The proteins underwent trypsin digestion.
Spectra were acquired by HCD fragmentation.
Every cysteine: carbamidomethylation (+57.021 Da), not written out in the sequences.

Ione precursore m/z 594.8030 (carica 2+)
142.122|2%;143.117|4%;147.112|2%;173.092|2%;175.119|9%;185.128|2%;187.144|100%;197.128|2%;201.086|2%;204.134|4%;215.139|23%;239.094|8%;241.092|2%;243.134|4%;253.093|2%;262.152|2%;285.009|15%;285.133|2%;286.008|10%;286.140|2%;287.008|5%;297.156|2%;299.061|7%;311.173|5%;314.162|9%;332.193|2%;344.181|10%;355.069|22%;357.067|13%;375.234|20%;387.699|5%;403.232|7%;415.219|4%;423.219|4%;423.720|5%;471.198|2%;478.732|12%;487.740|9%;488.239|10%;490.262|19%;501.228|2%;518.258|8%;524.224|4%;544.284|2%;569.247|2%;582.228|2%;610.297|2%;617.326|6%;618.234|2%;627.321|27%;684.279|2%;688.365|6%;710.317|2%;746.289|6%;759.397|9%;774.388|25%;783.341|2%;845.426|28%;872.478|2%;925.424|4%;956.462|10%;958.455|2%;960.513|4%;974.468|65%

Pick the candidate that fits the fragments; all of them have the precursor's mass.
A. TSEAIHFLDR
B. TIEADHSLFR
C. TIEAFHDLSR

(C)

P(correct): 0.99
Matched peaks: 187.144 (a2); 974.468 (y8); 845.426 (y7); 627.321 (y5); 774.388 (y6); 215.139 (b2); 375.234 (y3); 490.262 (y4); 478.732 (y8-H2O²⁺); 956.462 (y8-H2O); 488.239 (y8²⁺ 13C); 344.181 (b3); 175.119 (y1); 487.740 (y8²⁺); 314.162 (y5²⁺); 387.699 (y6²⁺); 423.219 (y7²⁺); 415.219 (b4); 243.134 (int. IE); 610.297 (y5-NH3); 544.284 (y9²⁺); 285.133 (int. FH); 201.086 (int. EA); 262.152 (y2); 471.198 (int. AFHD); 173.092 (int. EA-CO); 253.093 (int. HD); 197.128 (b2-H2O)